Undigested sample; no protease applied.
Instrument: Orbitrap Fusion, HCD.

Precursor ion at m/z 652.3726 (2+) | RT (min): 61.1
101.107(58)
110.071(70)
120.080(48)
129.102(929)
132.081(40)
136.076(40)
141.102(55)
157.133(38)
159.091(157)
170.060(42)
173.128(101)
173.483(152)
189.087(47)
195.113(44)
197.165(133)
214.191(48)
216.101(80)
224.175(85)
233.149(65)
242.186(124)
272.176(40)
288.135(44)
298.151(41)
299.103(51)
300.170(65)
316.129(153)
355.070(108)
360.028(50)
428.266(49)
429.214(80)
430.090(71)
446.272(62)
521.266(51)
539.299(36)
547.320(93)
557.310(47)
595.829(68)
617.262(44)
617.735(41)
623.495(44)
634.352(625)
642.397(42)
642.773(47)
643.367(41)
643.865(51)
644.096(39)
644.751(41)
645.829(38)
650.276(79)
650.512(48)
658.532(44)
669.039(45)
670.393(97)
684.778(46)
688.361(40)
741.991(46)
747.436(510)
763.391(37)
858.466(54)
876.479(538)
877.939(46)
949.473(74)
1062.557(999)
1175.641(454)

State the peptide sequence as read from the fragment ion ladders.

The 2+ precursor at m/z 652.3726 corresponds to a neutral mass of 1302.731 Da.

Series: y; read from: C-terminus; start: water plus a proton (19.018):
y2 233.149: +214.131 = a gap that may be L/I + T (this step gives no order)
y4 446.272: +213.123 = a gap that may be G + R, or N + V (this step gives no order)
y5 547.320: +101.048 = T
y6 634.352: +87.032 = S
y7 747.436: +113.084 = L/I
y8 876.479: +129.043 = E
y9 1062.557: +186.078 = W
y10 1175.641: +113.084 = L/I
Spacing between the final y ion and MH+: 128.10 = K

b series (read from the N-terminus; start 1.007, a proton):
b2 242.186: +241.179 = a gap that may be K + L/I (this step gives no order)
b3 428.266: +186.080 = W
b4 557.310: +129.044 = E
b5 670.393: +113.083 = L/I
b7 858.466: +188.073 = a gap that may be G + M, or S + T (this step gives no order)

These singly charged ions give only part of the sequence: KLWELST<213.123><214.131>. Leu and Ile weigh the same, so both are written L.

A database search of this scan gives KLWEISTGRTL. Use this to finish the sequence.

213.123 Da is GR, whose residues add up to 213.123.
214.131 Da is TL, whose residues add up to 214.132.
The whole peptide comes to 1302.730 Da, against 1302.731 measured.

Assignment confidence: almost certain
Matched peaks: 1062.56 is y9, 634.35 is y6, 876.48 is y8, 747.44 is y7, 1175.64 is y10, 159.09 is immonium W, 316.13 is WE internal, 242.19 is b2, 670.39 is b5, 547.32 is y5, 224.18 is b2-H2O, 429.21 is LWE internal, 233.15 is y2, 300.17 is LW internal, 446.27 is y4, 101.11 is a1, 858.47 is b7, 643.87 is p-NH3^2, 428.27 is b3, 214.19 is a2, 557.31 is b4, 189.09 is ST internal, 288.14 is WE-CO internal, 642.40 is a5, 643.37 is p-H2O^2, 272.18 is LW-CO internal, 539.30 is b4-H2O